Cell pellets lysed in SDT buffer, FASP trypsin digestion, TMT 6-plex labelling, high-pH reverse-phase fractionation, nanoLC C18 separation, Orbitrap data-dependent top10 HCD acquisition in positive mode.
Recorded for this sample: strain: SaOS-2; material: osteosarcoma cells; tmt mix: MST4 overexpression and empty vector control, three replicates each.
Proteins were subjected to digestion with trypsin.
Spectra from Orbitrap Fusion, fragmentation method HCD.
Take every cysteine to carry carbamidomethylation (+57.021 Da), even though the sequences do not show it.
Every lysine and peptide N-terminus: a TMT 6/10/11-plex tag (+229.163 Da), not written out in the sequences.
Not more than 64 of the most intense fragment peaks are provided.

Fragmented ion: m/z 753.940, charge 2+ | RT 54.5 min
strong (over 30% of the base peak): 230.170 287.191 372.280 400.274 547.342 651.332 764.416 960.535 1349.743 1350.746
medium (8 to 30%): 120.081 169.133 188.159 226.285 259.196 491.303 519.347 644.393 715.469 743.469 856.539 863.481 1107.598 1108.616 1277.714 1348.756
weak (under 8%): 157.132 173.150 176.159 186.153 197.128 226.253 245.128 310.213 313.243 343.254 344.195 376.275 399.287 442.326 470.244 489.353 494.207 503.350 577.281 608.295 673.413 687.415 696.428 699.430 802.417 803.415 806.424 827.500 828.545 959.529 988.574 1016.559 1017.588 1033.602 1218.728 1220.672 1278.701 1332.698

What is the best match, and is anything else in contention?
GIFPVLCKD
Reliability: 0.99
Could also be: none

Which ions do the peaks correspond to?
* 230.170 = tag ion
* 400.274 = b2
* 960.535 = y6
* 547.342 = b3
* 372.280 = a2
* 287.191 = b1
* 764.416 = y4
* 651.332 = y3
* 743.469 = b5
* 1107.598 = y7
* 519.347 = a3
* 491.303 = y2
* 715.469 = a5
* 644.393 = b4
* 856.539 = b6
* 120.081 = imm F
* 169.133 = PV-CO internal
* 863.481 = y5
* 259.196 = a1
* 687.415 = b8²⁺
* 197.128 = PV internal
* 344.195 = FPV internal
* 827.500 = PVLCK internal
* 310.213 = PVL internal
* 1220.672 = y8
* 245.128 = FP internal
* 828.545 = a6
* 470.244 = PVLC internal